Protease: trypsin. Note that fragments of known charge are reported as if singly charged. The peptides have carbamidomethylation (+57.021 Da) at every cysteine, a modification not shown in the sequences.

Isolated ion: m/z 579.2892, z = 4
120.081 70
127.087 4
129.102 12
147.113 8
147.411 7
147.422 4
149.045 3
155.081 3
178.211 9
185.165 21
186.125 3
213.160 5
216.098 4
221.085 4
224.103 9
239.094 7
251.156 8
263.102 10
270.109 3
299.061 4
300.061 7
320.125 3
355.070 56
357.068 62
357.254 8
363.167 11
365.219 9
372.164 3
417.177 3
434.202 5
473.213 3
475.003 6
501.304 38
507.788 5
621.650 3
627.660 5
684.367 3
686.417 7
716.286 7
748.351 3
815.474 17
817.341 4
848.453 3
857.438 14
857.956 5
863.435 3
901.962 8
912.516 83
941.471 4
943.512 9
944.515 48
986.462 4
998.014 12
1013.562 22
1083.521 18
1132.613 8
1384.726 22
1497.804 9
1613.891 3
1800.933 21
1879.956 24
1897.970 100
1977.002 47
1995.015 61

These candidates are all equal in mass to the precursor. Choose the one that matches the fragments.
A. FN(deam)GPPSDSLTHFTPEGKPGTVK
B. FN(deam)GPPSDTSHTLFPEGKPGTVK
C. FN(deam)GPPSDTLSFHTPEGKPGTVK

Option C. Matching the b and y ions to the spectrum gives 16 for A, 17 for B and 19 for C.

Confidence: 98%
Fragment annotation:
1897.970	y18
912.516	y9
120.081	immonium F
1995.015	y19
1977.002	y19-18
501.304	y5
1879.956	y18-18
1013.562	y10
1384.726	y13
1800.933	y17
815.474	y8
857.438	y16^2
129.102	y1-18
998.014	y19^2
263.102	b2
1497.804	y14
1132.613	y11-18
147.113	y1
251.156	y5^2
686.417	y7
716.286	b7
127.087	int(GP-28)
817.341	b8
186.125	int(GK)
155.081	int(GP)
320.125	b3
473.213	int(SFHT)
417.177	b4
270.109	int(N(deam)GP)